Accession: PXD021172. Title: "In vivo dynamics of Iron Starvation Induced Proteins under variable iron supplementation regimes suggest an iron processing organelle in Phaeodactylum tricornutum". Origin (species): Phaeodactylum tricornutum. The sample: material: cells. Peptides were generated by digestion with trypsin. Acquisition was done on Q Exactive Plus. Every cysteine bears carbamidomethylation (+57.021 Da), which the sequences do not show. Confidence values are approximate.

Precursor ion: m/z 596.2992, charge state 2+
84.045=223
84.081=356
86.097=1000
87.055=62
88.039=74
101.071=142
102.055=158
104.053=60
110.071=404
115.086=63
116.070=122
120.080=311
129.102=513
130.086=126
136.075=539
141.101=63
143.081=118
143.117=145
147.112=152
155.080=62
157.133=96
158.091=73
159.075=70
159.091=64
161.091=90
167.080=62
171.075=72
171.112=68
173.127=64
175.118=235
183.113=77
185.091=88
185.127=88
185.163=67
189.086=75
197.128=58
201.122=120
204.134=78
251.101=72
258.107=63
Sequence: STSSTLSYFAK (60%); alternatively something else (40%)
Neutral mass: 1190.584 Da
Annotation:
Imm-L/I: 86.097
Imm-Y: 136.075
y1-H2O: 129.102
Imm-K-NH3: 84.081
Imm-F: 120.080
y1: 147.112
y1-NH3: 130.086
y2-NH3: 201.122
a2: 161.091
b2: 189.086
b2-H2O: 171.075
b3-H2O: 258.107